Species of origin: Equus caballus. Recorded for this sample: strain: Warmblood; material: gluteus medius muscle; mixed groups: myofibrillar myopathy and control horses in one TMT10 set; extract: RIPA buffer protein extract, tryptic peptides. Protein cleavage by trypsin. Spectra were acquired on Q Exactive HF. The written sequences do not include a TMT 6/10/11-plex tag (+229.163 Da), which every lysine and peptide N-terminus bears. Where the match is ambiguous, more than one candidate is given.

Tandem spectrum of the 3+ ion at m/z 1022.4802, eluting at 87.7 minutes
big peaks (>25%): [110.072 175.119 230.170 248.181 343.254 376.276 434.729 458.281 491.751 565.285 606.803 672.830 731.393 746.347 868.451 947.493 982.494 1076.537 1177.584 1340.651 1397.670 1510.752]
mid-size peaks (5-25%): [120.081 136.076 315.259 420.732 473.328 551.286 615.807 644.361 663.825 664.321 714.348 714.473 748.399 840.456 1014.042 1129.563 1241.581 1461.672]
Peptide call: LDWSHNFTNM(ox)LGYTEAQFTELM(ox)R, firm, 99%
Precursor error: -2.4 ppm
Matched intensity: 87%
Order not fixed by the main ion series: G12-Y13, T14-M22
Assigned peaks: 230.170: tag ion, 110.072: imm(H), 1397.670: y12-CH4SO, 491.751: b6 2+, 731.393: b4, 672.830: b9 2+, 458.281: b2, 175.119: y1, 947.493: y8-CH4SO, 1177.584: y10-CH4SO, 434.729: b5 2+, 565.285: b7 2+, 606.803: b8-H2O 2+, 746.347: b10 2+, 868.451: b5, 343.254: b1, 1340.651: y11-CH4SO, 1076.537: y9-CH4SO, 1510.752: y13-CH4SO, 982.494: b6, 664.321: b9-NH3 2+, 748.399: y6-CH4SO, 644.361: b3, 120.081: imm(F), 315.259: a1, 663.825: b9-H2O 2+, 1241.581: y10, 1129.563: b7, 840.456: a5, 1461.672: y12, 136.076: imm(Y), 615.807: b8 2+